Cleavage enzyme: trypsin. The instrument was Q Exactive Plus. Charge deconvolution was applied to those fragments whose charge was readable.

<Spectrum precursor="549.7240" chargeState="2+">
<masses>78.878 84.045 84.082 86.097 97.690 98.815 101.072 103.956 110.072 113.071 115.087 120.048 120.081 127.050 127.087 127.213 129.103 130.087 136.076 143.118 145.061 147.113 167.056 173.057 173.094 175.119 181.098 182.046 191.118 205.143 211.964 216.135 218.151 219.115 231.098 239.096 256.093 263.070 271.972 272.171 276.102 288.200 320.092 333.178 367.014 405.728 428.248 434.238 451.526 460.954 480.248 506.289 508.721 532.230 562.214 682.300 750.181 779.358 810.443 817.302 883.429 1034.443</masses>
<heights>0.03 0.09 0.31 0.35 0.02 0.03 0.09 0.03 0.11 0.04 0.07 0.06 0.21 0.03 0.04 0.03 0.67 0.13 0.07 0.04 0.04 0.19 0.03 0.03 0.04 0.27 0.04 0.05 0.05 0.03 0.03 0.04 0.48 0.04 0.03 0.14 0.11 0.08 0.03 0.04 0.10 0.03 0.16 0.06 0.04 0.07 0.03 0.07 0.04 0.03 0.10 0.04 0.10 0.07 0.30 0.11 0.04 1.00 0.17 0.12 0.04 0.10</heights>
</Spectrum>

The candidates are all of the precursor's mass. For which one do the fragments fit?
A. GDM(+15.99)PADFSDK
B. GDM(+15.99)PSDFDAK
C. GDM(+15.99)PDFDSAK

(B)
Compare the matched b and y ions: 5 for A, 8 for B and 6 for C.

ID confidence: secure
Fragment annotation:
84.082	imm. K-NH3
120.081	imm. F
129.103	y1-H2O+
130.087	y1-NH3+
145.061	a2+
147.113	y1+
173.057	b2+
218.151	y2+
256.093	b3-CH4SO+
320.092	b3+
333.178	y3+
480.248	y4+
562.214	internal-PSDFD
682.300	y6+
779.358	y7+
817.302	b8-CH4SO+